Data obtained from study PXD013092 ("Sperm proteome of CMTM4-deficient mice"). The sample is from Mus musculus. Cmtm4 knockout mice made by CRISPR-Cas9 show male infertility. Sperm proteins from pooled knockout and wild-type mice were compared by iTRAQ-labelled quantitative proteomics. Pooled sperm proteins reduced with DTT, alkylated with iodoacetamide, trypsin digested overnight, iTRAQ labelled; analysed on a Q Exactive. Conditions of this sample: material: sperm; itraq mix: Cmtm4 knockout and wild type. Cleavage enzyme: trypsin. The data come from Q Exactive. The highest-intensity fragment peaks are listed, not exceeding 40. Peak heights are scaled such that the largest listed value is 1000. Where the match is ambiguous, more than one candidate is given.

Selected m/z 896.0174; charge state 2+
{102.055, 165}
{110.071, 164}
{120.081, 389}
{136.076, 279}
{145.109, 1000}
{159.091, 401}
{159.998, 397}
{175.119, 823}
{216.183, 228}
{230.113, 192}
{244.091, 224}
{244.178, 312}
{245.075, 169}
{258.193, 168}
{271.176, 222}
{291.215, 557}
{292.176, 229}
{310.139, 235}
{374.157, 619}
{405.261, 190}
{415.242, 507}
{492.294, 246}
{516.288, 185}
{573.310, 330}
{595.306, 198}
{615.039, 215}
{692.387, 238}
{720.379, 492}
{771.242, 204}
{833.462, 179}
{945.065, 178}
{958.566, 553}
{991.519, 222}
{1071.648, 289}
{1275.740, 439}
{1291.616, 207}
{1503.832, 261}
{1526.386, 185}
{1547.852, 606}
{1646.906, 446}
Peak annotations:
y1 +R: 175.119
y9: 958.566
y10 +I: 1071.648
y12 +GF: 1275.740
y16: 1547.852
b1 +(itraq4)-V: 244.178
b4 +GGG: 415.242
b5 +T: 516.288
b6 +G: 573.310
b7 +F: 720.379
b8 +I: 833.462
b15: 1503.832
y2-NH3: 271.176
a1: 216.183
a7: 692.387
internal TQ: 230.113
F immonium: 120.081
intact tag: 145.109
Suggested sequence: (itraq4)-VGGGTGFIGTAVTQLLR
Chance of being right: 99%
Runners-up: none in contention
Precursor mass error: +1.7 ppm; Protein: Epimerase family protein SDR39U1 (Sdr39u1, Q5M8N4); Protein's organism: Mus musculus; Stretches of unproven order: G9-L15